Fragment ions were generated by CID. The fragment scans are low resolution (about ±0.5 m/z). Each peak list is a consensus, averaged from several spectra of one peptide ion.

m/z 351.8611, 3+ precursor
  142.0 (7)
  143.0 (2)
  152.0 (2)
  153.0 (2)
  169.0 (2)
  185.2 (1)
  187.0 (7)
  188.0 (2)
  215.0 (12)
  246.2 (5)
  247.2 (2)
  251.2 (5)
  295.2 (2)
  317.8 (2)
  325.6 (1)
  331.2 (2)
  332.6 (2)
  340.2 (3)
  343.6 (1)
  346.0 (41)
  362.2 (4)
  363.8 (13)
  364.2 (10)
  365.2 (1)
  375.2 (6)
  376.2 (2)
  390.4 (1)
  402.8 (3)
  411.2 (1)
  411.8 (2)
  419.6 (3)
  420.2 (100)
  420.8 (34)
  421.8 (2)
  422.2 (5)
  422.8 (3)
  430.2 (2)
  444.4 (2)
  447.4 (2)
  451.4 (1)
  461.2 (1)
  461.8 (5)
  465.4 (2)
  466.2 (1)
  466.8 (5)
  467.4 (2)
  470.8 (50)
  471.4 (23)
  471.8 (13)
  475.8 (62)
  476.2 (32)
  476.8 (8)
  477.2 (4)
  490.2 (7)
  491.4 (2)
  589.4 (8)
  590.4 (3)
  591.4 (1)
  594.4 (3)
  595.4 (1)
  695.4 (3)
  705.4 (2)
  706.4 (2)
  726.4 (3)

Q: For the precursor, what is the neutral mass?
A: First m/z − 1.00728, then × 3: 1052.561 Da.

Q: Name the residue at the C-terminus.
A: Arginine, R.

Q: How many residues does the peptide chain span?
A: 9 residues in total.

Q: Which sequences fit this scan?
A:
1. LTLHVDEAR - 99%

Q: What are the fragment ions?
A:
215.0 b2
246.2 y2
295.2 y5^2+
340.2 b6^2+
346.0 parent-H2O^3+
363.8 y6^2+
375.2 y3
376.2 y3 isotope
420.2 y7^2+
465.4 b4
470.8 y8^2+
490.2 y4
491.4 y4 isotope
589.4 y5
590.4 y5 isotope
726.4 y6

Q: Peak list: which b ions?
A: b2, b4 and b6.